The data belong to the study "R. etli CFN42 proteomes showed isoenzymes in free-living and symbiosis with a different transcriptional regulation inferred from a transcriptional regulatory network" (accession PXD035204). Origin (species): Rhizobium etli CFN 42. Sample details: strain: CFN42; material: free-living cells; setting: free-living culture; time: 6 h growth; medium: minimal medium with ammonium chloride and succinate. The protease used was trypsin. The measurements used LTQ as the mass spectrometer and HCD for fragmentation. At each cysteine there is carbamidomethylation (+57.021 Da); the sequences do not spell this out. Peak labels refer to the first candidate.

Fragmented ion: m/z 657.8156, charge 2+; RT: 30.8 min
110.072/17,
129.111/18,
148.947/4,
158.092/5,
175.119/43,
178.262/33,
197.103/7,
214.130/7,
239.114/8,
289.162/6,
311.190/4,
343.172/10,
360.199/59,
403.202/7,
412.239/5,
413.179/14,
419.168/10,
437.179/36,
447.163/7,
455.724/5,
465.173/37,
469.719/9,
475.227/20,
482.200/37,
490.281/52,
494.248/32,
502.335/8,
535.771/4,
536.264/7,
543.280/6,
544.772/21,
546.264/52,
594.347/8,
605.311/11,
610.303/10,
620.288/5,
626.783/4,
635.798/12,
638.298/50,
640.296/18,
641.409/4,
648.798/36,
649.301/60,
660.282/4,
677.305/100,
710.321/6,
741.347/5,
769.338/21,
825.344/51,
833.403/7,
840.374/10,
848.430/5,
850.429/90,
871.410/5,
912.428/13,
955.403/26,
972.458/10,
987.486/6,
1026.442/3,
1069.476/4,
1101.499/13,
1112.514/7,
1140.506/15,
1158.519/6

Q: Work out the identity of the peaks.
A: 175.119 y1 | 490.281 y4 | 605.311 y5 | 871.410 y7 | 972.458 y8 | 1101.499 y9 | 214.130 b2 | 343.172 b3 | 710.321 b6 | 825.344 b7 | 413.179 b7++ | 469.719 b8++ | 1069.476 b9 | 1140.506 b10 | 158.092 y1-NH3 | 197.103 b2-NH3 | 1112.514 a10 | 649.301 p-NH3++ | 110.072 imm H

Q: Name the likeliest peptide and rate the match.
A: {"GRETHEDIMAR": 0.99}

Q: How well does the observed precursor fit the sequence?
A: Calc. m/z 657.8146, error +1.5 ppm.

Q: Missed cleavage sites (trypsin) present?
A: Missed after R2; count 1.

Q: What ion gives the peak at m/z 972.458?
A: The identity of the m/z 972.458 peak is y8: the last 8 residues (THEDIMAR), charge 1+.